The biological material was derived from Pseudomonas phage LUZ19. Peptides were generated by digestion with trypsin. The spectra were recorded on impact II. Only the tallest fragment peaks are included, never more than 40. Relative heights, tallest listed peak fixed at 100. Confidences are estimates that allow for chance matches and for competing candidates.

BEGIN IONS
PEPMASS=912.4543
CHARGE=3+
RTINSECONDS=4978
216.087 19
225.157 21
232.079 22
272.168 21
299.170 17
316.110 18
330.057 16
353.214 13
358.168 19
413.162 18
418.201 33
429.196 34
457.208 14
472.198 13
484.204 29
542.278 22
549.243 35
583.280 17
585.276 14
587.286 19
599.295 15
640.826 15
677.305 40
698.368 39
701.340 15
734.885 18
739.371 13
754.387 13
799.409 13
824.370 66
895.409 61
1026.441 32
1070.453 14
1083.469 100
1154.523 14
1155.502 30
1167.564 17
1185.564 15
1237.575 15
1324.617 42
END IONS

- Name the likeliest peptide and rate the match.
  LADELGVTNNASILGLAGMAFQMGEGR (prob. 99%)

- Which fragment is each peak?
  418.201 y4 | 549.243 y5 | 677.305 y6 | 824.370 y7 | 895.409 y8 | 1026.441 y9 | 1083.469 y10 | 1154.523 y11 | 1324.617 y13 | 429.196 b4 | 542.278 b5 | 599.295 b6 | 698.368 b7 | 799.409 b8 | 1185.564 b12 | 1167.564 b12-18 | 299.170 GLAG internal | 316.110 ADE internal

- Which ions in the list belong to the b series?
  b4, b5, b6, b7, b8 and b12.

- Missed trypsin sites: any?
  None present.